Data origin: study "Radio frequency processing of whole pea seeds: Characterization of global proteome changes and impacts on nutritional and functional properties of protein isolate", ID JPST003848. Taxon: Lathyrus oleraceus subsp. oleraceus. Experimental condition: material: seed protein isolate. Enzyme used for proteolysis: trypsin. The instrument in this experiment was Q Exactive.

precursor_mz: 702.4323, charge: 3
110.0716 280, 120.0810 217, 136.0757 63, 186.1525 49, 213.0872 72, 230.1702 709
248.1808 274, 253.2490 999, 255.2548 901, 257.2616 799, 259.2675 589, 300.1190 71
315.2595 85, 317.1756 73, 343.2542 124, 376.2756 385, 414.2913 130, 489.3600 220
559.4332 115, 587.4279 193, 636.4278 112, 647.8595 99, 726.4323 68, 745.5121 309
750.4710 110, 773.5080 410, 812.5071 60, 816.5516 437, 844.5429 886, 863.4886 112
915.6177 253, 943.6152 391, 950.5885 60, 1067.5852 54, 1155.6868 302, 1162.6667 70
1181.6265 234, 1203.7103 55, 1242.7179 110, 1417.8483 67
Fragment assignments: 120.0810 immonium F, 213.0872 int PD, 230.1702 tag ion, 300.1190 int PDS, 376.2756 y1, 489.3600 y2, 559.4332 a1, 587.4279 b1, 636.4278 y3, 745.5121 a2, 750.4710 y4, 773.5080 b2, 816.5516 a3, 844.5429 b3, 915.6177 a4, 943.6152 b4, 950.5885 y6, 1155.6868 b6, 1162.6667 y8, 1242.7179 b7
Sequences that fit:
1. [TMT6plex]-K[TMT6plex]WAVPDSLNFLK[TMT6plex], probability 99%
Molecular formula: C92[13C]12H164N19[15N]3O23; Calculated monoisotopic mass: 2104.2653 Da; Share of listed intensity explained: 52%; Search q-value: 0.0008; Source protein: Glutathione S-transferase dhar3 (KIW84_053562, A0A9D4WTA4); Location: 221-232; Organism: Pisum sativum; Neutral mass: 2104.275 Da